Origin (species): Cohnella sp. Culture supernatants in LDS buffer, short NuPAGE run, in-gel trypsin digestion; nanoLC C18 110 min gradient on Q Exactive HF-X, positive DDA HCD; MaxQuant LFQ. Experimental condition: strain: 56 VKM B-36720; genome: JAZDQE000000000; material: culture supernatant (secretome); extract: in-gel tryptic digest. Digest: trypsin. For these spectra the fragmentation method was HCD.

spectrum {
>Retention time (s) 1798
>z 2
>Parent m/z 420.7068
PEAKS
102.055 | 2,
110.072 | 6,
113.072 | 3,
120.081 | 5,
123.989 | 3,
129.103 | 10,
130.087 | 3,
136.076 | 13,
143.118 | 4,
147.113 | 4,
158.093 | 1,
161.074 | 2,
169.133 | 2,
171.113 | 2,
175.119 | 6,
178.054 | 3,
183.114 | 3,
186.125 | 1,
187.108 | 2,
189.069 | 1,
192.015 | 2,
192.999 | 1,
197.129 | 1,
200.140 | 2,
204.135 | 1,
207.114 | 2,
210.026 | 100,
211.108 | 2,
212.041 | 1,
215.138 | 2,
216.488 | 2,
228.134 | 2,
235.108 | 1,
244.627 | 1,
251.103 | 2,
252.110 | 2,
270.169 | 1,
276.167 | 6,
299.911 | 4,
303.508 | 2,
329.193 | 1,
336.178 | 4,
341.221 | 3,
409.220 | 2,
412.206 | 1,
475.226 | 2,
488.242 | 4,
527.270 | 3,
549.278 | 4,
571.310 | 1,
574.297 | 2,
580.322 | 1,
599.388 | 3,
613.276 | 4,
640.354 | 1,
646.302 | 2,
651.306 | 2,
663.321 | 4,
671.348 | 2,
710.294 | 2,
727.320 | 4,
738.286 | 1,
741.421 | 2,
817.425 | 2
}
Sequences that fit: {"LNGM(ox)SFR": "90%"}
Molecular formula: C35H57N11O11S
Error: +3.7 ppm
Matched intensity: 14%
Bond coverage: 4 of 6
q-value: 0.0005
Neutral mass: 839.399 Da
Residues the ladder does not order: G3-M4, S5-F6
Ion assignments: y1 (175.119), immonium F (120.081), y6 (727.320), y5 (613.276), y5-CH4SO (549.278), y6-CH4SO (663.321), b2-NH3 (211.108), y6-NH3 (710.294), y3 (409.220), b2 (228.134), a2 (200.140), y1-NH3 (158.093)